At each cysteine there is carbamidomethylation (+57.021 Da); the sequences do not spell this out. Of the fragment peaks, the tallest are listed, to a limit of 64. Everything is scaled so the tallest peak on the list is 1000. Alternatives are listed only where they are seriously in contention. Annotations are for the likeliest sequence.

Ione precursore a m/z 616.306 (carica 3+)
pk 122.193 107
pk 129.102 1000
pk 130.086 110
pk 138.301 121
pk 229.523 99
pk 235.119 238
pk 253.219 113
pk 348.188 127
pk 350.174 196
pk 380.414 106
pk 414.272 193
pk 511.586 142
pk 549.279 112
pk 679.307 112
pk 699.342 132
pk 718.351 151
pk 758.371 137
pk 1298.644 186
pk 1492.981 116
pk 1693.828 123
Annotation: 348.188 is y3, 699.342 is y6, 350.174 is y6^2+, 1298.644 is y12, 718.351 is y13^2+, 511.586 is y14^3+, 549.279 is b5, 129.102 is y1-H2O, 130.086 is y1-NH3, 758.371 is y14-NH3^2+
Best candidate: DAKPHVNGDTLHVDSNK
Confidence in the match: very likely, 90%
Next best: none close
Molecular formula: C77H123N25O28 | Backbone bonds with an ion: 5 of 16 | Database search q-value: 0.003

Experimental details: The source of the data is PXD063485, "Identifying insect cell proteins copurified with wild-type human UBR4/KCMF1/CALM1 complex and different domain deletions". Taxon: Trichoplusia ni. Conditions of this sample: strain: High Five cells; material: purified recombinant human UBR4/KCMF1/CALM1 complex with copurified insect proteins; extract: HisTrap affinity and size-exclusion purification. For digestion, trypsin was used. The mass spectrometer used was Orbitrap Exploris 480, with HCD as the fragmentation method.